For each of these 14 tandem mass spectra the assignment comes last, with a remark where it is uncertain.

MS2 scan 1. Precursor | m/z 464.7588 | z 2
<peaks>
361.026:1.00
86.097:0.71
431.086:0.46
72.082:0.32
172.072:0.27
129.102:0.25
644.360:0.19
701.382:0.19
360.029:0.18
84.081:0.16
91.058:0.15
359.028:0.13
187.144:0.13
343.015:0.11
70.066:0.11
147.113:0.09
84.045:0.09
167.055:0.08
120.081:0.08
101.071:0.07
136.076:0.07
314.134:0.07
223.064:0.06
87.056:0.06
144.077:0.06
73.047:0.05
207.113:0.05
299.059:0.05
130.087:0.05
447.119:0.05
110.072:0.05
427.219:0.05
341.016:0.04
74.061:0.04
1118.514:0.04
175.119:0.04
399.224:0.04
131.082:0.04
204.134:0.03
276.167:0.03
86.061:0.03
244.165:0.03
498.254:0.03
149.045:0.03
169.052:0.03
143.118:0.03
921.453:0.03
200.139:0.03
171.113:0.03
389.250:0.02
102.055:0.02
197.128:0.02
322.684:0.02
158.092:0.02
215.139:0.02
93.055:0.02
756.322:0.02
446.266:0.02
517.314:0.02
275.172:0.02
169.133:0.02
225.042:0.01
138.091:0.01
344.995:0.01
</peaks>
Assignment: [+57.0215]-GGIPTDIAK (0.65)
Neutral mass: 927.503 Da
Labelled peaks: imm. P = 70.07, imm. T = 74.06, imm. K-NH3 = 84.08, imm. L/I = 86.10, a1 = 87.06, y1-H2O = 129.10, y1-NH3 = 130.09, a2 = 144.08, y1 = 147.11, b2 = 172.07, y2-H2O = 200.14, int. PTD = 314.13, y6^2 = 322.68, y8-NH3^2 = 399.22, int. IPTD = 427.22, int. PTDIA = 498.25, y6 = 644.36

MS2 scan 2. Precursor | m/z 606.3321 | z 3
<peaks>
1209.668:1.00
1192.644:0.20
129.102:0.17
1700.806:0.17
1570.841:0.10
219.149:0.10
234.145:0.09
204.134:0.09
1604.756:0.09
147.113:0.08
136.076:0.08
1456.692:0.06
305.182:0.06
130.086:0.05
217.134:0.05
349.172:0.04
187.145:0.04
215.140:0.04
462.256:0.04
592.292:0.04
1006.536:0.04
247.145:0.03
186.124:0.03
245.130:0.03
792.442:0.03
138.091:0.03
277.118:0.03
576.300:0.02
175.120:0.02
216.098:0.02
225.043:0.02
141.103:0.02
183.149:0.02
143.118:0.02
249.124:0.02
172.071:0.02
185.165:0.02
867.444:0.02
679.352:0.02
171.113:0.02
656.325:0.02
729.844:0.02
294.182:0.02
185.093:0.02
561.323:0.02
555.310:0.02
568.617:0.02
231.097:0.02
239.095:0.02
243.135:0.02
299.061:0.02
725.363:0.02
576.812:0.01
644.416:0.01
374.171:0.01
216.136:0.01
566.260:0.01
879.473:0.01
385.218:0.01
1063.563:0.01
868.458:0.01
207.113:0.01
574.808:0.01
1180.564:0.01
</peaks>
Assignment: VFPTQNDKNLVVIN[+0.9840]SK (0.90)
Share of listed intensity explained: 22%; Backbone bonds with an ion: 6 of 15; Organism: Flavobacterium johnsoniae; Neutral mass: 1815.974 Da
Labelled peaks: y1-H2O = 129.10, y1-NH3 = 130.09, y1 = 147.11, y2-H2O = 216.14, a2 = 219.15, y2 = 234.15, b2 = 247.15, y3 = 349.17, y4 = 462.26, y5 = 561.32, y14 = 1570.84

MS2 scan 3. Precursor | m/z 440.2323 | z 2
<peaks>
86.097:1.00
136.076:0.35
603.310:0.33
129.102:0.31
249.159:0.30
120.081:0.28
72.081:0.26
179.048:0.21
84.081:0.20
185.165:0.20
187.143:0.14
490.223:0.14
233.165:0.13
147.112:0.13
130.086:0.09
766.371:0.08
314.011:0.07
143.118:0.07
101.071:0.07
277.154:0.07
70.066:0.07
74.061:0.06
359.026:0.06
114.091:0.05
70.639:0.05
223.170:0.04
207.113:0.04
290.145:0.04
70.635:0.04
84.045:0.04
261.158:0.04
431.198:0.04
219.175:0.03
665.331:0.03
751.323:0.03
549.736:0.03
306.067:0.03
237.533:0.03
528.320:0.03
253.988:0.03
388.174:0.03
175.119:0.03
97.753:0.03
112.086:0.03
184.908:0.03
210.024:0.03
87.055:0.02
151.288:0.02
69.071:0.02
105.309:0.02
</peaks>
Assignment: IYIAES[+27.9949]R (0.90)
Share of listed intensity explained: 44%; Backbone bonds with an ion: 5 of 6; Neutral mass: 878.450 Da
Labelled peaks: imm. E-H2O = 84.05, imm. L/I = 86.10, imm. R-NH3 = 112.09, imm. Y = 136.08, y1 = 175.12, a2 = 249.16, b2 = 277.15, y2 = 290.15, y4 = 490.22, y5 = 603.31, y6 = 766.37

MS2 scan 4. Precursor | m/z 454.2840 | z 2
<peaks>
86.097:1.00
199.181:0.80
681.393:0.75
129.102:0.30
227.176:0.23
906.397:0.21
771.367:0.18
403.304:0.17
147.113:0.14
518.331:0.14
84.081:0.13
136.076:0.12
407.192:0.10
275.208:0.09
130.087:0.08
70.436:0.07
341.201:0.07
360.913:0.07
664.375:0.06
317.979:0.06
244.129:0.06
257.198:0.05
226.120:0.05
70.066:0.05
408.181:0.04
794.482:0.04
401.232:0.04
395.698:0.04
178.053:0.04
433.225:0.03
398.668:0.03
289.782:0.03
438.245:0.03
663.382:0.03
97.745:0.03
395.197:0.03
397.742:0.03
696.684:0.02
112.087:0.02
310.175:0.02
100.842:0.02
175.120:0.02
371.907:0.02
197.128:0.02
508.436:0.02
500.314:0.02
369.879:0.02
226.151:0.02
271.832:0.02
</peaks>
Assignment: LIYN[+0.9840]KKK (0.99)
Share of listed intensity explained: 76%; Backbone bonds with an ion: 6 of 6; Organism: Flavobacterium johnsoniae; Neutral mass: 906.553 Da
Labelled peaks: imm. K-NH3 = 84.08, imm. L/I = 86.10, y1-H2O = 129.10, y1-NH3 = 130.09, imm. Y = 136.08, y1 = 147.11, a2 = 199.18, b2 = 227.18, int. N[+0.9840]K = 244.13, y2-H2O = 257.20, y2 = 275.21, y5^2 = 341.20, y6^2 = 397.74, y3 = 403.30, int. YN[+0.9840]K = 407.19, y4 = 518.33, y5 = 681.39, y6 = 794.48

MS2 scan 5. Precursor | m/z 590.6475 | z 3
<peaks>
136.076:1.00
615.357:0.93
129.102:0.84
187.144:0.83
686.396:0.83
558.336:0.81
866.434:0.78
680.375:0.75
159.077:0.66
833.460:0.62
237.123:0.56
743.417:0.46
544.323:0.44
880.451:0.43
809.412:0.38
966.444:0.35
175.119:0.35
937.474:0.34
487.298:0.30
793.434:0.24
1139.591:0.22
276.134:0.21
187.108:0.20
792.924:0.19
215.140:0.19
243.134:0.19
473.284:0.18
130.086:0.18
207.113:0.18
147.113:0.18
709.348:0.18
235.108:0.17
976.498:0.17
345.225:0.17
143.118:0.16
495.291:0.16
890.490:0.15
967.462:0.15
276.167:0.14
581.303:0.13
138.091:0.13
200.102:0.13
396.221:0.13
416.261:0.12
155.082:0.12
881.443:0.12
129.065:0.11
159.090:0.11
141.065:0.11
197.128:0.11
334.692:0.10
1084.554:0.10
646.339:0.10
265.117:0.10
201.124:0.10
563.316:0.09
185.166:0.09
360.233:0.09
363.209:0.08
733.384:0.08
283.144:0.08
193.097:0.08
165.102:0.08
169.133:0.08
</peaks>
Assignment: VPIGQGQE[+57.0215]AFQAAQLR (0.60)
Neutral mass: 1768.921 Da
Labelled peaks: a2 = 169.13, y1 = 175.12, b2 = 197.13, int. PIGQ = 396.22, y3 = 416.26, y4 = 487.30, b5 = 495.29, y5 = 558.34, int. PIGQGQ = 581.30, b7 = 680.38, y6 = 686.40, y7 = 833.46, b8 = 866.43, b9 = 937.47, b10 = 1084.55

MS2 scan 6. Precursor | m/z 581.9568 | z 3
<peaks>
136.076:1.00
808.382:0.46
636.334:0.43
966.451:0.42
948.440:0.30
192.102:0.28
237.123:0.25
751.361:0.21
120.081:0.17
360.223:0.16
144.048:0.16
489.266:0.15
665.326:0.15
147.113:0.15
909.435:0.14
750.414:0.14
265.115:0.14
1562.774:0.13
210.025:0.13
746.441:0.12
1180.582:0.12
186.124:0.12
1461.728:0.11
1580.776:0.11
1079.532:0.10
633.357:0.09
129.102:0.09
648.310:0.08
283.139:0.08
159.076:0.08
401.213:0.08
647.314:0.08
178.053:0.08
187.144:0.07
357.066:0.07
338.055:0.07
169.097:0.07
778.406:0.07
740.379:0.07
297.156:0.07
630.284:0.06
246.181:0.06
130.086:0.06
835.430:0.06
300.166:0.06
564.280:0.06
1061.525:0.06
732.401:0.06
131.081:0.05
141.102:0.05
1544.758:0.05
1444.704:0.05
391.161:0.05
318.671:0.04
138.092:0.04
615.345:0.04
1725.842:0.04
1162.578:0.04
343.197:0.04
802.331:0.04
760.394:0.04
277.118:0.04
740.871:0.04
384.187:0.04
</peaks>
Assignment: YTNK[+57.0215]TLGTGDFENVK (0.65); else [+57.0215]-YTNKTLGTGDFENVK (0.10)
The fragments leave the site open.
Neutral mass: 1742.849 Da
Labelled peaks, taking the likeliest candidate: imm. F = 120.08, y1-H2O = 129.10, y1-NH3 = 130.09, int. GT-CO = 131.08, imm. Y = 136.08, y1 = 147.11, int. GT = 159.08, a2 = 237.12, y2 = 246.18, b2 = 265.12, int. FE = 277.12, int. NK[+57.0215] = 300.17, y5^2 = 318.67, y3-NH3 = 343.20, y3 = 360.22, int. FEN = 391.16, int. TNK[+57.0215] = 401.21, y4 = 489.27, b4 = 564.28, y5 = 636.33, b5-H2O = 647.31, b5 = 665.33, y13^2 = 740.38, a6 = 750.41, y6 = 751.36, b6-H2O = 760.39, b6 = 778.41, y7 = 808.38, b7 = 835.43, y8 = 909.44, y9-H2O = 948.44, y9 = 966.45, y10-H2O = 1061.53, y10 = 1079.53, y11-H2O = 1162.58, y11 = 1180.58, y13-H2O = 1461.73, y14-H2O = 1562.77, y14 = 1580.78

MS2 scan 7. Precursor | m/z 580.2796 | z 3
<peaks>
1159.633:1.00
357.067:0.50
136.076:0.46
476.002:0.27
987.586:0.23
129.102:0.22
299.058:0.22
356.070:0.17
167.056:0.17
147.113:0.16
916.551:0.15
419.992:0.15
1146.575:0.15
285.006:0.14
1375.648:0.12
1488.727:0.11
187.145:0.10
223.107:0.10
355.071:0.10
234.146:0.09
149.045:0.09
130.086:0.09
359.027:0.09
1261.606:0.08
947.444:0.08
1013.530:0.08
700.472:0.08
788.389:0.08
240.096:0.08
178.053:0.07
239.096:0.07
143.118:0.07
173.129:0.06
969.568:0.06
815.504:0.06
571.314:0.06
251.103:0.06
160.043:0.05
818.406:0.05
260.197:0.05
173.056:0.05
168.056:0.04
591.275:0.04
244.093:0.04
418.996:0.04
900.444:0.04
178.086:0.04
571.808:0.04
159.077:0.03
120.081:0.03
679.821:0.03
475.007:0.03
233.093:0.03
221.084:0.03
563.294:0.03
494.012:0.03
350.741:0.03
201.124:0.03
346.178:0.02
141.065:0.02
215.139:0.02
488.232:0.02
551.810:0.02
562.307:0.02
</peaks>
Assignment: YSLNN[+0.9840]AKENINQDSK (0.90); else YSLN[+0.9840]NAKENINQDSK (0.05)
The fragments leave the site open.
Share of listed intensity explained: 29%; Backbone bonds with an ion: 10 of 14; Neutral mass: 1737.817 Da
Labelled peaks, taking the likeliest candidate: y1-H2O = 129.10, y1-NH3 = 130.09, imm. Y = 136.08, y1 = 147.11, a2 = 223.11, b2-H2O = 233.09, y2 = 234.15, b2 = 251.10, b3-H2O = 346.18, y5 = 591.28, y12-NH3^2 = 679.82, y14^2 = 788.39, y7 = 818.41, y8 = 947.44, y10 = 1146.58, y11 = 1261.61, y12 = 1375.65, y13 = 1488.73

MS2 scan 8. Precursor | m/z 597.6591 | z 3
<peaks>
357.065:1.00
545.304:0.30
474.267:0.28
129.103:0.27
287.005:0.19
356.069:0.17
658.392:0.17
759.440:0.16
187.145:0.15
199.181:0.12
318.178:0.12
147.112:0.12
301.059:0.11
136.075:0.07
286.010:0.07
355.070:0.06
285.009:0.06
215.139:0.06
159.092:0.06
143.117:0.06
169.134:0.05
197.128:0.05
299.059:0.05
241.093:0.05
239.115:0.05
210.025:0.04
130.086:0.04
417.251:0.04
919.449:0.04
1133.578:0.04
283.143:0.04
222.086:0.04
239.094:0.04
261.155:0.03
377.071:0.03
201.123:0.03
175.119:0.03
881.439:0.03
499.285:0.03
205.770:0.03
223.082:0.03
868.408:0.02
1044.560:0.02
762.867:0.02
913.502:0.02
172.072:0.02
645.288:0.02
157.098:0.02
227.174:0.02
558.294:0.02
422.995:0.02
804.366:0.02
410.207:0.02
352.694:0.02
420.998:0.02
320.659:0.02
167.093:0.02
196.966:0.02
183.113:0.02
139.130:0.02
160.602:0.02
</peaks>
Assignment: VKGVDTFN[+0.9840]GLTLAGVGNK (0.95)
Share of listed intensity explained: 35%; Backbone bonds with an ion: 11 of 17; Neutral mass: 1789.955 Da
Labelled peaks: y1-H2O = 129.10, y1-NH3 = 130.09, y1 = 147.11, y2 = 261.16, y3 = 318.18, y4 = 417.25, y5 = 474.27, b5 = 499.29, y6 = 545.30, b11-H2O^2 = 558.29, y7 = 658.39, y8 = 759.44, b9 = 919.45, y11 = 1044.56, b11 = 1133.58

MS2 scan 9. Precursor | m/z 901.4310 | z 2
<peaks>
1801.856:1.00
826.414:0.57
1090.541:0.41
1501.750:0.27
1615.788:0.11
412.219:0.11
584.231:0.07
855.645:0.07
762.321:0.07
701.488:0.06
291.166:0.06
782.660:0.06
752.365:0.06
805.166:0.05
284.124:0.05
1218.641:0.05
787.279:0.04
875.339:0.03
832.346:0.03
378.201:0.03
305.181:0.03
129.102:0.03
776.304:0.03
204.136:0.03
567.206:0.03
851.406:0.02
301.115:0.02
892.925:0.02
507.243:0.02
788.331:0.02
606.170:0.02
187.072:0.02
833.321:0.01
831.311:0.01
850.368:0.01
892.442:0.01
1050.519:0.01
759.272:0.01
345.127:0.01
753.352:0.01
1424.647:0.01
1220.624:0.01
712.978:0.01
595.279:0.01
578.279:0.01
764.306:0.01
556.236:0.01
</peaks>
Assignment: unassigned
Neutral mass: 1800.847 Da

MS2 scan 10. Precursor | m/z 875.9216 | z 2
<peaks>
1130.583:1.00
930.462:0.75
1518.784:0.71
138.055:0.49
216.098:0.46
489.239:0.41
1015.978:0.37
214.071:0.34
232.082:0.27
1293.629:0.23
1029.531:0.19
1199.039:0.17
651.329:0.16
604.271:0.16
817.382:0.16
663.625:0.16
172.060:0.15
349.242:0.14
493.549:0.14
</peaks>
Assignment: NTNQYTVLNVDQAS[+27.9949]R (0.85)
Share of listed intensity explained: 52%; Backbone bonds with an ion: 8 of 14; Neutral mass: 1749.829 Da
Labelled peaks: b2 = 216.10, y4 = 489.24, y5 = 604.27, y7 = 817.38, y8 = 930.46, y9 = 1029.53, y10 = 1130.58, y11 = 1293.63

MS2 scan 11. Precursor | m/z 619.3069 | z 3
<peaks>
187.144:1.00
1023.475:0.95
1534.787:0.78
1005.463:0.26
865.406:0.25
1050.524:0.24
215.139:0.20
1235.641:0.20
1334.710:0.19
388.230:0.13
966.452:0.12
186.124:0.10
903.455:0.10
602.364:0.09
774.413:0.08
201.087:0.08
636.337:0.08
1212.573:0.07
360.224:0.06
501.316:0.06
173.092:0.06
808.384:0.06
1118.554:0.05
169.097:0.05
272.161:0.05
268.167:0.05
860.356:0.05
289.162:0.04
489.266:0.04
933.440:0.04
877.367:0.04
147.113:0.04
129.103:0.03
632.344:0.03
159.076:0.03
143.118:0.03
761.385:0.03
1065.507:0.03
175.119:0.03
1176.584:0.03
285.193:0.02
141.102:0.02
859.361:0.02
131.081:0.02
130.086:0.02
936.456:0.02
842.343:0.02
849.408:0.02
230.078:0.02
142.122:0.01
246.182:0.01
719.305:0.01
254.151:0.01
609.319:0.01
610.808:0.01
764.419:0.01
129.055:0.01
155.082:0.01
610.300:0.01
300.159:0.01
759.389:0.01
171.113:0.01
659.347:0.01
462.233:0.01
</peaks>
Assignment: no confident match
Neutral mass: 1854.899 Da

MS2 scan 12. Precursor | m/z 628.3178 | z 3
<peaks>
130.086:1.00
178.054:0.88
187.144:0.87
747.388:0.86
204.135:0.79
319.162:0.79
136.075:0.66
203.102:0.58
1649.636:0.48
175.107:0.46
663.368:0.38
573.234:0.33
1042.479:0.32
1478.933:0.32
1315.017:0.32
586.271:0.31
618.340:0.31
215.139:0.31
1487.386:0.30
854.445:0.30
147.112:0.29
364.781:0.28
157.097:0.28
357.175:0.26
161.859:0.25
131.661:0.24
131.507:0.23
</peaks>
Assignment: TTFSDKTNQIEVSLN[+0.9840]GK (0.90)
Share of listed intensity explained: 41%; Backbone bonds with an ion: 6 of 16; Organism: Flavobacterium johnsoniae; Neutral mass: 1881.932 Da
Labelled peaks: y1-NH3 = 130.09, y1 = 147.11, a2 = 175.11, b2 = 203.10, y2 = 204.14, y3 = 319.16, y6 = 618.34, y7 = 747.39

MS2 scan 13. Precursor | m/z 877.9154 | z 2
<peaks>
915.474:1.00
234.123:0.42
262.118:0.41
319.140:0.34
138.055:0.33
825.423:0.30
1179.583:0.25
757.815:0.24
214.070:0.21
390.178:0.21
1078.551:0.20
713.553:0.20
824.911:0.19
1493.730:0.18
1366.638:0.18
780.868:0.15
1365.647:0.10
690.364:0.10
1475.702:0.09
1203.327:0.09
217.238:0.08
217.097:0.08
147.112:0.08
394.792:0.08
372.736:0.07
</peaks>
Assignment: NFGAADTYPQTLEEAK (0.99)
Share of listed intensity explained: 60%; Backbone bonds with an ion: 8 of 15; Organism: Flavobacterium johnsoniae; Neutral mass: 1753.816 Da; Peptide ends: one end was not made by the enzyme
Labelled peaks: y1 = 147.11, a2 = 234.12, b2 = 262.12, b3 = 319.14, b4 = 390.18, y6 = 690.36, y8 = 915.47, y9 = 1078.55, y10 = 1179.58, y12 = 1365.65, y14-H2O = 1475.70, y14 = 1493.73

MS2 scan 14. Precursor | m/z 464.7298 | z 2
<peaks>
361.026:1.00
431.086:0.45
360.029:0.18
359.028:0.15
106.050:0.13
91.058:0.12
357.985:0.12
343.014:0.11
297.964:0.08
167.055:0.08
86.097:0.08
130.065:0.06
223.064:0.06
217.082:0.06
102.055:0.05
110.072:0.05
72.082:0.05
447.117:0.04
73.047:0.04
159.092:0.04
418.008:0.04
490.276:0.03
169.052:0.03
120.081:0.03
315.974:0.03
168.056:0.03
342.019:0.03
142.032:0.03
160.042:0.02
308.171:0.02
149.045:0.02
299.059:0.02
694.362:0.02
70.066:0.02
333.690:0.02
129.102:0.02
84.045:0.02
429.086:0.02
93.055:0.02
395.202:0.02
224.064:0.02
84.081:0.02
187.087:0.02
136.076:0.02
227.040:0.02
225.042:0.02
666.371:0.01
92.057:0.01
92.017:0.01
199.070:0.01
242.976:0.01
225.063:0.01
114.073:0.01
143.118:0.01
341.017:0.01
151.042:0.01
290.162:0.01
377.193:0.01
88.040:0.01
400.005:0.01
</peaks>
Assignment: GIHSLWES (0.65)
Neutral mass: 927.445 Da
Labelled peaks: imm. E-H2O = 84.05, imm. L/I = 86.10, y1-H2O = 88.04, imm. E = 102.06, y1 = 106.05, imm. H = 110.07, a2 = 143.12, imm. W = 159.09, y2-H2O = 217.08, b3-H2O = 290.16, b3 = 308.17, b4-H2O = 377.19, b4 = 395.20, b5-H2O = 490.28, a6 = 666.37, b6 = 694.36

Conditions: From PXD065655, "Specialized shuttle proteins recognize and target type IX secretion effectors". Species sampled: Flavobacterium johnsoniae. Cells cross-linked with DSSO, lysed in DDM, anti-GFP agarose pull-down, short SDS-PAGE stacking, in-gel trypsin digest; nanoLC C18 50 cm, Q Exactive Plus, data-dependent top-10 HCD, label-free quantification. Peptides were produced with trypsin as the protease. Spectra were acquired on Q Exactive Plus. Peaks come from MaxQuant's processed lists, in which most multiply charged fragments are given as 1+.